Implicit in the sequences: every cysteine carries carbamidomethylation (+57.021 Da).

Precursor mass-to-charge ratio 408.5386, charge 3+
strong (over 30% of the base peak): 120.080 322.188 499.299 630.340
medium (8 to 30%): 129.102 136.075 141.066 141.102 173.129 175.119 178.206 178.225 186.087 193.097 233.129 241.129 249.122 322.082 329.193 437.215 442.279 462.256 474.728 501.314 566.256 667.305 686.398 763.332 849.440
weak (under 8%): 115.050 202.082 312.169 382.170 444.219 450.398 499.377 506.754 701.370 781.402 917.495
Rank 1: NSK[GG]ITEDFR, 99%
Formula: C51H82N16O19
Precursor error: -0.2 ppm
Protein: Acyl-CoA 6-desaturase (FADS2, O95864)
Protein positions: 106-114
Protein's organism: Homo sapiens
Neutral mass: 1222.594 Da
Order taken from the database: N1-S2
Ions assigned: {"y(1)": 175.119, "y(2)": 322.188, "y(3)": 437.215, "y(4)": 566.256, "y(5)": 667.305, "b(2)": 202.082, "b(3)": 444.219, "immonium F": 120.080}

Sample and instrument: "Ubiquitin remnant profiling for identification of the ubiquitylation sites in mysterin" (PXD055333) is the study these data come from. The sample derives from Homo sapiens. Sample details: strain: HEK293T; material: cells; extract: K-ε-GG ubiquitin remnant peptide enrichment. Digestion enzyme: trypsin. The instrument in this experiment was Orbitrap Fusion Lumos; ions were fragmented by HCD.